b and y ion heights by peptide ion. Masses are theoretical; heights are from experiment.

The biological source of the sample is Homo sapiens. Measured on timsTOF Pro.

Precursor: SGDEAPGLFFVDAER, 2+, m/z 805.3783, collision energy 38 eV
260.088 50 b3
304.162 50 y2
375.199 49 y3
389.130 100 b4
460.167 47 b5
490.226 39 y4
557.220 39 b6
589.294 46 y5
614.242 26 b7
727.326 27 b8
736.362 29 y6
874.394 22 b9
883.431 54 y7
996.515 33 y8
1053.536 24 y9
1150.589 37 y10
1221.626 15 y11
1465.696 46 y13

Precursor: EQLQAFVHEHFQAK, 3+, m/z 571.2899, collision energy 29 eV
346.208 14 y3
448.722 55 y7²⁺
493.277 73 y4
607.309 66 y10²⁺
630.336 44 y5
671.339 25 y11²⁺
717.357 70 b6
727.881 86 y12²⁺
759.378 38 y6
896.437 100 y7
995.506 8 y8
1142.574 24 y9

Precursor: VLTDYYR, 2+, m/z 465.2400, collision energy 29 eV
213.160 24 b2
314.207 24 b3
501.246 54 y3
616.273 51 y4
717.320 100 y5
830.404 24 y6

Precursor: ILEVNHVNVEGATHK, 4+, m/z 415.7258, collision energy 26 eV
227.175 100 b2
385.219 21 y3
456.257 43 y4
513.278 29 y5
603.305 49 y11²⁺
642.321 69 y6
706.388 35 b6
741.389 21 y7
855.432 29 y8
954.500 30 y9

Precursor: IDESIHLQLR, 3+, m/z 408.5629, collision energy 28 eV
333.706 79 y5²⁺
416.262 100 y3
433.764 78 y7²⁺
529.346 71 y4
555.799 90 y9²⁺
666.405 85 y5
695.336 60 b6
779.489 94 y6
866.521 53 y7

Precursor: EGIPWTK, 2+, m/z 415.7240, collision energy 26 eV
248.160 100 y2
397.208 62 b4
434.240 63 y3
531.293 71 y4
701.398 50 y6